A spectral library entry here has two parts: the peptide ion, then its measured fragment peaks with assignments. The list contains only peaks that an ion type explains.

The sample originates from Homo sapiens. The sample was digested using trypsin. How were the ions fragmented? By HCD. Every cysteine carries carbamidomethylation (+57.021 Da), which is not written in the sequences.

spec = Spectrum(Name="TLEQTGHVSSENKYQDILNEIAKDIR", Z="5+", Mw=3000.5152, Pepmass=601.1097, productMz=[101.07, 102.05, 110.07, 136.08, 175.12, 187.14, 215.14, 240.10, 243.13, 244.09, 258.11, 288.20, 357.17, 358.22, 403.23, 407.16, 479.77, 531.32, 536.31, 650.37, 705.89, 712.70, 714.40, 715.44, 795.92, 810.42, 844.10, 958.53], intensity=[9, 5, 3, 6, 3, 100, 22, 5, 2, 3, 4, 51, 2, 3, 3, 3, 2, 6, 3, 5, 2, 7, 6, 6, 10, 3, 5, 6], label=["Imm-Q", "Imm-E", "Imm-H", "Imm-Y", "y1", "a2", "b2", "internal-EQ-H2O", "internal-LE", "internal-EN", "internal-EQ", "y2", "internal-QDI", "y6++", "y3", "internal-YQD", "y8++", "y4", "y9++", "y11++", "y12-NH3++", "y18+++", "y12++", "y6", "y13++", "y21+++", "y22+++", "y8"])
Match probability: 0.99